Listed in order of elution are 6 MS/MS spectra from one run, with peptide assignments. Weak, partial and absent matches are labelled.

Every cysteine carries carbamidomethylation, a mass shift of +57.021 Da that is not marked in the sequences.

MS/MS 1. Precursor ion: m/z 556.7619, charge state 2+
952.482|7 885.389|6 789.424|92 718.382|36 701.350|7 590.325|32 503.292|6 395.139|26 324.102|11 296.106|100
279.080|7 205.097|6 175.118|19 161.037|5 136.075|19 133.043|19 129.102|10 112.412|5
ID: no confident match
Observed mass: 1111.509 Da

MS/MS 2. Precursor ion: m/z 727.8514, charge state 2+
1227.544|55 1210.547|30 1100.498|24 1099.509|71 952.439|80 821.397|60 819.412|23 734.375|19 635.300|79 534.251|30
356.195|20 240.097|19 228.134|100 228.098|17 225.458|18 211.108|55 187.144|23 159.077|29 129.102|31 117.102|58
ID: QVGAVGEHGERCR - outside chance
Observed mass: 1453.688 Da
Explained peaks:
b(2)-NH3	211.108
b(2)	228.134
b(4)	356.195
y(9)	1099.509
y(11)-NH3	1210.547
y(11)	1227.544

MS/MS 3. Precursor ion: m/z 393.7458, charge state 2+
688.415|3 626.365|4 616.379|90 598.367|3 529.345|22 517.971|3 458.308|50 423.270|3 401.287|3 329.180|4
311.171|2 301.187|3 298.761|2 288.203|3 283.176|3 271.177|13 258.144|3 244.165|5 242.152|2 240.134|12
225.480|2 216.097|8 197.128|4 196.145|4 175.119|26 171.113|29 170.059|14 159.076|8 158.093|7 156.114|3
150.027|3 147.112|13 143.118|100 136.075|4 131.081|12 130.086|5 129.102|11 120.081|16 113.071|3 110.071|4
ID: GLSAGLLR - probable
Formula: C34H63N11O10 | Precursor error: +1.4 ppm | Explained intensity: 79% | Observed mass: 785.477 Da
Explained peaks:
int(SA-CO)	131.081
a(2)	143.118
y(1)-NH3	158.093
int(SA)	159.076
b(2)	171.113
y(1)	175.119
int(SAG)	216.097
b(3)-H2O	240.134
int(AGL)	242.152
b(3)	258.144
y(2)-NH3	271.177
y(2)	288.203
a(4)	301.187
b(4)-H2O	311.171
b(4)	329.180
y(3)	401.287
y(4)	458.308
y(5)	529.345
y(6)-H2O	598.367
y(6)	616.379

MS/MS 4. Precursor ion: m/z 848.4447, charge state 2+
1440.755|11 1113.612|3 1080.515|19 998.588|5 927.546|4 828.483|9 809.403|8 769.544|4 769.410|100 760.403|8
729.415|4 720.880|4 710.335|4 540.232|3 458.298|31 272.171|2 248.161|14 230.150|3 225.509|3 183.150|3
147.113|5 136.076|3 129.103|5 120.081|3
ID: no reliable match
Observed mass: 1694.875 Da

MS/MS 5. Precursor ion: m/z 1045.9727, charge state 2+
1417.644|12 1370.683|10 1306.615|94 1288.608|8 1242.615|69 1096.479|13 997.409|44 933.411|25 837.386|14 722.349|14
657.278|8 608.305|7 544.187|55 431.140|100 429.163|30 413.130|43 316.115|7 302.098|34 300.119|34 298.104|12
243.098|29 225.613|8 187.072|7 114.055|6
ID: (+42.01)-AEGEDIQPLVCDNGTGM(+15.99)VK - secure
Formula: C85H139N23O34S2 | Precursor error: +0.6 ppm | Explained intensity: 93% | Observed mass: 2089.931 Da
Explained peaks:
b(1)	114.055
int(EG)	187.072
b(2)	243.098
int(EGE-H2O)	298.104
b(3)	300.119
int(GED)	302.098
int(EGE)	316.115
b(4)	429.163
int(EGED)	431.140
b(5)	544.187
y(6)	608.305
b(6)	657.278
y(7)	722.349
y(8)	837.386
y(9)-CH4SO	933.411
y(9)	997.409
y(10)	1096.479
y(12)-CH4SO	1242.615
y(12)-H2O	1288.608
y(12)	1306.615
y(13)-CH4SO	1370.683
y(13)-NH3	1417.644

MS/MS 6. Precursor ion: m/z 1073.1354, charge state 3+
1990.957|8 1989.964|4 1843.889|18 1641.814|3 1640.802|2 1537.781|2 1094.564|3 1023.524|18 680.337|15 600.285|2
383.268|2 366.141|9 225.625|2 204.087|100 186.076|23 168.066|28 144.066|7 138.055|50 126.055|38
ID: no reliable match
Observed mass: 3216.384 Da

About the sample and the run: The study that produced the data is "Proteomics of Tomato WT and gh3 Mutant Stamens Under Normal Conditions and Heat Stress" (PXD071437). The origin of the sample is Solanum lycopersicum. Experimental condition: strain: Micro-Tom; material: stamens from 10 mm floral buds. Proteolytic enzyme: trypsin. Instrument for these spectra: Q Exactive.